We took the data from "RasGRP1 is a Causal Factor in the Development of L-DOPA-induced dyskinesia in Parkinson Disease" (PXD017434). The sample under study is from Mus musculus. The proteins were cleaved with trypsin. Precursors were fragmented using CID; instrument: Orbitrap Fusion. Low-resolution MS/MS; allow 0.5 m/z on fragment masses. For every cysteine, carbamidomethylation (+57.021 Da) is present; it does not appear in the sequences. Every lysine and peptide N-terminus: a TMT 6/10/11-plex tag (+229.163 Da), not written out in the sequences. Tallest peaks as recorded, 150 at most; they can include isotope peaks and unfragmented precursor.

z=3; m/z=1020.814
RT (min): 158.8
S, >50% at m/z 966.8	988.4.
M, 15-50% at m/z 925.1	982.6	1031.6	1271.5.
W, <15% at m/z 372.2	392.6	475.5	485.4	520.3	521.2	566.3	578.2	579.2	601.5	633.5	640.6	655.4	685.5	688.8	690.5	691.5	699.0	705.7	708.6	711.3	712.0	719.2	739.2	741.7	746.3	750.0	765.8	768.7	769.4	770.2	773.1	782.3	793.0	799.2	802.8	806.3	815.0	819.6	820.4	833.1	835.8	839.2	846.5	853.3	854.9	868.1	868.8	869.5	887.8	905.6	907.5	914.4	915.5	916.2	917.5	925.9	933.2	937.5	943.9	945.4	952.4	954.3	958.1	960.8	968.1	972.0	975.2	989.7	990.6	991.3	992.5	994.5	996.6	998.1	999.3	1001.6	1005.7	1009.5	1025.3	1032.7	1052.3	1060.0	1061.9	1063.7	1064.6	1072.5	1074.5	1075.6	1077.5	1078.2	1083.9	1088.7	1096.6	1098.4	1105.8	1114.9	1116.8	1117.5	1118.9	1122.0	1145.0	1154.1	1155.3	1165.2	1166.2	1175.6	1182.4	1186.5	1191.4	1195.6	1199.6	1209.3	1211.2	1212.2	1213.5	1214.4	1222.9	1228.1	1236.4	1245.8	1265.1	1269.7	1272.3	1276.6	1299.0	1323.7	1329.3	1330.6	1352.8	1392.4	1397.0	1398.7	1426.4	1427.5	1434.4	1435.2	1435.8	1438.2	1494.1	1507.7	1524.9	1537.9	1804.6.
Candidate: AALANEDCPHIDQALT[Phospho]PDEGLPFTR
Probability correct: 0.99
PTMs: phosphorylation on T16
Molecular formula: C126[13C]4H204N34[15N]O46PS
Calculated monoisotopic mass: 3059.4263 Da
Protein's organism: Mus musculus
Fragment assignments: y4 = 520.3, y5 = 633.5, y7 = 819.6, y9 = 1031.6, b2 = 372.2, b3 = 485.4, b7 = 914.4, b8 = 1074.5, b12^2 = 769.4, b13^2 = 833.1, b15^2 = 925.1, b21^2 = 1271.5, y15-H2O^2 = 868.1, b16-H3PO4^2 = 966.8, b18-H3PO4^2 = 1072.5, precursor-H3PO4^3 = 988.4, b7 iso1 = 915.5, y9 iso1 = 1032.7, b8 iso1 = 1075.6